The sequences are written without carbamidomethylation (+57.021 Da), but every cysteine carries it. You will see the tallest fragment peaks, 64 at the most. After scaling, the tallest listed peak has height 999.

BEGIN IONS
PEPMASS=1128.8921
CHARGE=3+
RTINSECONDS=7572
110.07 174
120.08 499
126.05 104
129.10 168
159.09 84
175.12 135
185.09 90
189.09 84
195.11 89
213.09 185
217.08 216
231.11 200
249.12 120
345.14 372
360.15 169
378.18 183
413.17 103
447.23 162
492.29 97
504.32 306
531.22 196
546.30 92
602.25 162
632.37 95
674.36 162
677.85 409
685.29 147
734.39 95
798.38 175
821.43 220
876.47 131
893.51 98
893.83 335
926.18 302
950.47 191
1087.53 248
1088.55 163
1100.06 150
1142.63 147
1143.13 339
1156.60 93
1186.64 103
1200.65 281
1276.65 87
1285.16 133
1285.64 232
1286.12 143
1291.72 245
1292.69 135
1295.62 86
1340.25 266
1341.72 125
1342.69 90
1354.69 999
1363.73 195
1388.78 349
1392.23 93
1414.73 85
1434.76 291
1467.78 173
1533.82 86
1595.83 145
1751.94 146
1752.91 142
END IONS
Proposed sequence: SEQWATIEQLCSTVGVQLPGLHEFGAVGGSAR
Confidence in the match: 99%
Modified residues: only the fixed ones | Mass error: -0.7 ppm | Share of listed intensity explained: 49% | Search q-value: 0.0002 | Protein: Nuclear protein localization protein 4 homolog (Nploc4, P60670) | Organism: Mus musculus | Neutral mass: 3383.654 Da
Peaks accounted for: 175.12 = y1 +R | 447.23 = y5 | 546.30 = y6 +V | 674.36 = y8 +GA | 821.43 = y9 +F | 950.47 = y10 +E | 1087.53 = y11 +H | 1354.69 = y14 +PGL | 677.85 = y14 2+ | 1467.78 = y15 +L | 734.39 = y15 2+ | 1595.83 = y16 +Q | 1751.94 = y18 +GV | 876.47 = y18 2+ | 1100.06 = y22 2+ | 1156.60 = y23 2+ +L | 1285.16 = y25 2+ +EQ | 1392.23 = y27 2+ +TI | 217.08 = b2 +SE | 345.14 = b3 +Q | 531.22 = b4 +W | 602.25 = b5 +A | 1276.65 = y25-NH3 2+ | 685.29 = b6-H2O | 798.38 = b7-H2O | 189.09 = a2 | 110.07 = imm. H | 120.08 = imm. F | 159.09 = imm. W

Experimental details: The analysed material came from Mus musculus. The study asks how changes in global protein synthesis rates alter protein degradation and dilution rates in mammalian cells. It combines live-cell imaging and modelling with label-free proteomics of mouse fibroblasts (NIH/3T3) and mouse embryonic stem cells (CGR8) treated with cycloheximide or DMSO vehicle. Peptides were produced with trypsin as the protease. Precursors were fragmented using HCD; instrument: Orbitrap Exploris 480.